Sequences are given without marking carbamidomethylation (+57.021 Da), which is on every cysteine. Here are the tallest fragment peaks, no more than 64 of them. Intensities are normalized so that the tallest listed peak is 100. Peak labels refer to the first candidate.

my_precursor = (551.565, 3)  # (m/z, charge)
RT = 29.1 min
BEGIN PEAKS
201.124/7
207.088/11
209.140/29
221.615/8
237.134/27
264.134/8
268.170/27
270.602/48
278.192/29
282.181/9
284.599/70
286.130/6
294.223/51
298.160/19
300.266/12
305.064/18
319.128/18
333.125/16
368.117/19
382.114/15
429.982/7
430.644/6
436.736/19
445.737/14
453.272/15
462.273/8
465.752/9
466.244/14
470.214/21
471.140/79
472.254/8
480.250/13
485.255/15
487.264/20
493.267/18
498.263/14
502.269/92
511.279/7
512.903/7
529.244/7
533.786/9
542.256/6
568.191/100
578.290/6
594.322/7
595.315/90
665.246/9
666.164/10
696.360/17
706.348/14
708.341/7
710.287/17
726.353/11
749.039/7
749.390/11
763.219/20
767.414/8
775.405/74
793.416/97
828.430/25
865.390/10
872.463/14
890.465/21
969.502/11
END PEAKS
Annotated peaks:
207.088 → b2-H3PO4
268.170 → y2
284.599 → b5-H3PO4²⁺
298.160 → y5²⁺
305.064 → b2
333.125 → b6-H3PO4²⁺
382.114 → b6²⁺
430.644 → b7²⁺
436.736 → y8-H2O²⁺
445.737 → y8²⁺
471.140 → b4-H3PO4
480.250 → y4-H2O
485.255 → y9-H2O²⁺
498.263 → y4
533.786 → y10-H2O²⁺
568.191 → b5-H3PO4
578.290 → y5-NH3
595.315 → y5
665.246 → b6-H3PO4
666.164 → b5
696.360 → y6
763.219 → b6
775.405 → y7-H2O
793.416 → y7
872.463 → y8-H2O
890.465 → y8
969.502 → y9-H2O
Candidate: HS(ph)PS(ph)PPPPTPTESR(+6)
Match probability: 99%
Mods: phosphorylation on S2, phosphorylation on S4 and a heavy SILAC label on R14
Monoisotopic mass: 1651.6740 Da
Explained intensity: 56%
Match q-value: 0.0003
Protein: SWI/SNF complex subunit SMARCC1 (SMARCC1, Q92922)
Position in protein: 327-340

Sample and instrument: Sample origin: Homo sapiens. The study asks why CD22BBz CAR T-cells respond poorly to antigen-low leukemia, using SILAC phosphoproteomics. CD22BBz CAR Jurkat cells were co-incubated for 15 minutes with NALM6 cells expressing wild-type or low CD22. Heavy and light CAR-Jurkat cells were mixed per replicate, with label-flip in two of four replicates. Experimental condition: strain: Jurkat (CD22BBz CAR clone) co-incubated with NALM6; material: cells; time: 15 min co-incubation; extract: phosphopeptides (TiO2 and Fe-NTA enrichment); fraction: high pH fraction 5. Proteolysis was carried out with trypsin. Mass spectrometer: Q Exactive HF-X. Fragmentation method: HCD.